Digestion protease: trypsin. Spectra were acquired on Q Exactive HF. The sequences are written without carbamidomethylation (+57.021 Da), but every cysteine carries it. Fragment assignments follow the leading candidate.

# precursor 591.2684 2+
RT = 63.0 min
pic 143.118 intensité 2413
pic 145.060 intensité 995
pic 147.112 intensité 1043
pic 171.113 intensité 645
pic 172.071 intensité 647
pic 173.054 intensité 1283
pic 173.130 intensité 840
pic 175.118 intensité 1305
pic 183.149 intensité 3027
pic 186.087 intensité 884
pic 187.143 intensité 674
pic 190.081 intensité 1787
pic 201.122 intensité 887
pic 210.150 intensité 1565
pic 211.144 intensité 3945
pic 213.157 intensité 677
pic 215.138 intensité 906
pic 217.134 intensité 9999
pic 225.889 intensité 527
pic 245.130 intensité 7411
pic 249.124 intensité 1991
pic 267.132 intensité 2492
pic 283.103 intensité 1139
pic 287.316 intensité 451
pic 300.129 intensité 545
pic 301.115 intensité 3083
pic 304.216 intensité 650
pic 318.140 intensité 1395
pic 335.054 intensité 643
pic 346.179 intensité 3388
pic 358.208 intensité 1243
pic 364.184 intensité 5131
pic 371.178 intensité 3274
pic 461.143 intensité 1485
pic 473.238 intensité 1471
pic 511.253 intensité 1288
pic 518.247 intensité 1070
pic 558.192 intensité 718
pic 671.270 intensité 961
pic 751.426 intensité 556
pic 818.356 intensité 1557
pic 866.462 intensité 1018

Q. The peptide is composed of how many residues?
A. The peptide has 10 residues.

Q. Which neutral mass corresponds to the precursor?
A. 1180.522 Da, obtained as 2 × (m/z − 1.00728).

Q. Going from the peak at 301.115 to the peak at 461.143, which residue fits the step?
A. The distance between the peaks is 160.028, which fits the residue mass of cysteine (C) with carbamidomethylation, 160.031.

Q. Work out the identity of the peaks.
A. 364.18 -> y3, 346.18 -> y3-H2O, 301.12 -> b3, 267.13 -> y2, 249.12 -> y2-H2O, 818.36 -> b7, 461.14 -> b4, 511.25 -> y4, 173.05 -> b2, 358.21 -> internal PLF, 283.10 -> b3-H2O, 145.06 -> a2, 671.27 -> b6, 558.19 -> b5

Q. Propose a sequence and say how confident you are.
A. DGQCPLFPFT - very strong, 99%

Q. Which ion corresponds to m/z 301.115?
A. The ion at m/z 301.115 is b3, corresponding to the first 3 residues (DGQ), charge 1+.

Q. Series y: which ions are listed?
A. y2, y3 and y4.

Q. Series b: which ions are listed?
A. b2, b3, b4, b5, b6 and b7.

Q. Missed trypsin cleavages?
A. It has none.